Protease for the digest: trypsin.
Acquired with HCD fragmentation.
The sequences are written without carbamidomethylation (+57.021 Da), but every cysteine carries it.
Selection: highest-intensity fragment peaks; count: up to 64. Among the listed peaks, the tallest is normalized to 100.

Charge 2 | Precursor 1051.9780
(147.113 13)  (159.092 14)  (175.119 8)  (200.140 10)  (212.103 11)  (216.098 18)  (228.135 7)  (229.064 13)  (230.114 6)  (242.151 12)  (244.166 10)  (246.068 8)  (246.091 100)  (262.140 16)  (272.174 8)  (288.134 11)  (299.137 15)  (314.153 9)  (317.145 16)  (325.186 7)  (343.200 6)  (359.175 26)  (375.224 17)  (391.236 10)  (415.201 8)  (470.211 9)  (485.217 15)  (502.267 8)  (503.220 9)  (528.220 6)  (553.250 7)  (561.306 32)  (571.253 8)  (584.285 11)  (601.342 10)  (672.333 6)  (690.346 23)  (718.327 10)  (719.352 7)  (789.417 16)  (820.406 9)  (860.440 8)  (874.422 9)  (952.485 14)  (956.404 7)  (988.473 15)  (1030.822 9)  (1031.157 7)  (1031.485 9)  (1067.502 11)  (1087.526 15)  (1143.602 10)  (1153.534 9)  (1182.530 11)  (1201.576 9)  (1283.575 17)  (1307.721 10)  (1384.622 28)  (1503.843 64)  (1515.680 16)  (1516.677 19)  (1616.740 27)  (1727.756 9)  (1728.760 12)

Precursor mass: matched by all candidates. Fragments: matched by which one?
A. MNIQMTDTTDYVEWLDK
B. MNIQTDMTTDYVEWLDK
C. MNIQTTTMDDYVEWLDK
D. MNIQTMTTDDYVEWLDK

MNIQTMTTDDYVEWLDK, choice D. Matched b and y fragment ions: 12 for A, 12 for B, 13 for C and 15 for D.

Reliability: 99%
Marked peaks:
147.113 → y1+
159.092 → Imm-W
200.140 → int. NI-CO
212.103 → int. QT-H2O
228.135 → int. NI
229.064 → b2-NH3+
230.114 → int. QT
242.151 → int. IQ
246.091 → b2+
262.140 → y2+
325.186 → int. IQT-H2O
343.200 → int. IQT
359.175 → b3+
375.224 → y3+
415.201 → int. VEW
470.211 → b4-NH3+
561.306 → y4+
571.253 → b5-NH3+
672.333 → y5-H2O+
690.346 → y5+
789.417 → y6+
952.485 → y7+
1067.502 → y8+
1182.530 → y9+
1283.575 → y10+
1384.622 → y11+
1515.680 → y12+
1516.677 → y12+ iso1
1616.740 → y13+
1727.756 → y14-NH3+
1728.760 → y14-NH3+ iso1